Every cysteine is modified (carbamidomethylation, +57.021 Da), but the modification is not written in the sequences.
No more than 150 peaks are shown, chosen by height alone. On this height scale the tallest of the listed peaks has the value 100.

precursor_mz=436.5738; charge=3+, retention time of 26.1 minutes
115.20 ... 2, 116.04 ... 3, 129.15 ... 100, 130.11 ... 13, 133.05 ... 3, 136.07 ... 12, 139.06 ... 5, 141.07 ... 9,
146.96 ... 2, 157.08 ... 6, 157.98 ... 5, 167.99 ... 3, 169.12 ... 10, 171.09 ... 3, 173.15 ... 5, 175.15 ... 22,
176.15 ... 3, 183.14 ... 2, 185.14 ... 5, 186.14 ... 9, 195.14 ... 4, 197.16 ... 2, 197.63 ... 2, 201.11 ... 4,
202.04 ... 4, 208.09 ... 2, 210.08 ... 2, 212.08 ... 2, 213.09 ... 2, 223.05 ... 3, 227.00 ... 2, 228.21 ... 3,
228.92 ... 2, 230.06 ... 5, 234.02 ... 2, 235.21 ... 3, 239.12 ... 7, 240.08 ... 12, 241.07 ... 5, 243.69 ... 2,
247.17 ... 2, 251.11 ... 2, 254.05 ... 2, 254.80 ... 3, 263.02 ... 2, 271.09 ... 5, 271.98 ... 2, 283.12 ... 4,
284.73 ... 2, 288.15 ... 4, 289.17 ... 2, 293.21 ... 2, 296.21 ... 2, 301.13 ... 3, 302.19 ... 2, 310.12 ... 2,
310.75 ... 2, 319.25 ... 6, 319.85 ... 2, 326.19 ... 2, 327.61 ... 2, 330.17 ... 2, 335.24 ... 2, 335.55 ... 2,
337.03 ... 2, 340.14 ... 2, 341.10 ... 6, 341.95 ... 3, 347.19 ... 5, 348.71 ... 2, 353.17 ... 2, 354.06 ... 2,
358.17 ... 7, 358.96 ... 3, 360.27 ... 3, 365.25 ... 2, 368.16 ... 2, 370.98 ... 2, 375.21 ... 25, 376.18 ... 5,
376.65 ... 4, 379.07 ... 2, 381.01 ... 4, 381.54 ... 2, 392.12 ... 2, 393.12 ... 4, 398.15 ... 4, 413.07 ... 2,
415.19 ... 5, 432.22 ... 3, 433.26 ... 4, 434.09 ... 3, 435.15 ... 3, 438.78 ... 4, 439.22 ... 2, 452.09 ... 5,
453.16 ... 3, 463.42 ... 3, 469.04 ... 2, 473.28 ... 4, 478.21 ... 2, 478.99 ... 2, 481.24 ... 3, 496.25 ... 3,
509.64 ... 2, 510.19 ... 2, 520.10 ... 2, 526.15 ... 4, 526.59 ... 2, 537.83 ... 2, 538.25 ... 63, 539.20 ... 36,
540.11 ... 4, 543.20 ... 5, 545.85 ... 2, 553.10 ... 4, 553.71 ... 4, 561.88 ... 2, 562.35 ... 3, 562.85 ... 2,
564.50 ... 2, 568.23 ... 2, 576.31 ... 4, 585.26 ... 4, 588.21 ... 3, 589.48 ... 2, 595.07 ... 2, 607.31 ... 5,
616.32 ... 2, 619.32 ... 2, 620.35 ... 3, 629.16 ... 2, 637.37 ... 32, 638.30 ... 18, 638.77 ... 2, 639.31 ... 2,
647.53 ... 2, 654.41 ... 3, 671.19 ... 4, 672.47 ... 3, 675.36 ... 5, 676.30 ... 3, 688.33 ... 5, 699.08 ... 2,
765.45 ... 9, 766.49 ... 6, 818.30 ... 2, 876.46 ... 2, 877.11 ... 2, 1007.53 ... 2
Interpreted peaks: {"175.15": "y_1", "288.15": "y_2", "375.21": "y_3", "538.25": "y_4", "637.37": "y_5", "765.45": "y_6", "1007.53": "y_8", "186.14": "b_2", "301.13": "b_3", "415.19": "b_4", "543.20": "b_5", "169.12": "b_2-NH3", "136.07": "Imm-Y", "376.18": "y_3 13C", "638.30": "y_5 13C"}
Peptide: GKDNQKVYSLR
Certainty: very high
Monoisotopic mass: 1306.6993 Da; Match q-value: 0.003; Organism: Mus musculus; Neutral mass: 1306.700 Da; Order not shown by the fragments: G1-K2

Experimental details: organism=Mus musculus. The sample was digested using trypsin. Fragment tolerance: 0.5 m/z.